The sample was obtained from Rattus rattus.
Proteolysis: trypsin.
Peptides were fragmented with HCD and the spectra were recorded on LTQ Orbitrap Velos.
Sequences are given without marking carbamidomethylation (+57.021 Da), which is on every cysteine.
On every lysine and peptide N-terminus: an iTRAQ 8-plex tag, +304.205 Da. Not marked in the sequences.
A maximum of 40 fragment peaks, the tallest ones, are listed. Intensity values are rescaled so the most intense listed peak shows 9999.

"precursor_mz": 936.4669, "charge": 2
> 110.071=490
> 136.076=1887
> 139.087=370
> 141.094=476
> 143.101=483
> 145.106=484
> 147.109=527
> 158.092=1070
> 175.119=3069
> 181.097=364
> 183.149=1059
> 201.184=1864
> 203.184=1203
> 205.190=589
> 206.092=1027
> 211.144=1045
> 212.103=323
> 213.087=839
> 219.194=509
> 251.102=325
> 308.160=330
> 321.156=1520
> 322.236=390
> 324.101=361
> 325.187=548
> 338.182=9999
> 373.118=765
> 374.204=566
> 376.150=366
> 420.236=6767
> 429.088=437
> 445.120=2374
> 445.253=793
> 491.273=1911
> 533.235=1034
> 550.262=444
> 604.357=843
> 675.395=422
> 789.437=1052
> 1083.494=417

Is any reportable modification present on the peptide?
Yes, the peptide is modified: deamidation on N1.

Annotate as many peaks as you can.
y1+ 175.119, y2+ 338.182, y4+ 550.262, y8+ 1083.494, b1+ 420.236, b2+ 491.273, b3+ 604.357, b4+ 675.395, b5+ 789.437, y1-NH3+ 158.092, y2-NH3+ 321.156, y4-NH3+ 533.235, internal PL-CO 183.149, internal PL 211.144, internal NP 212.103, internal PD 213.087, internal YC 324.101, internal NPL 325.187, internal CPD 373.118, internal PLY 374.204, internal PDY 376.150, Imm-Y 136.076

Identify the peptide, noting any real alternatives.
N[Deamidated]ALANPLYCPDYR
Posterior probability: 0.99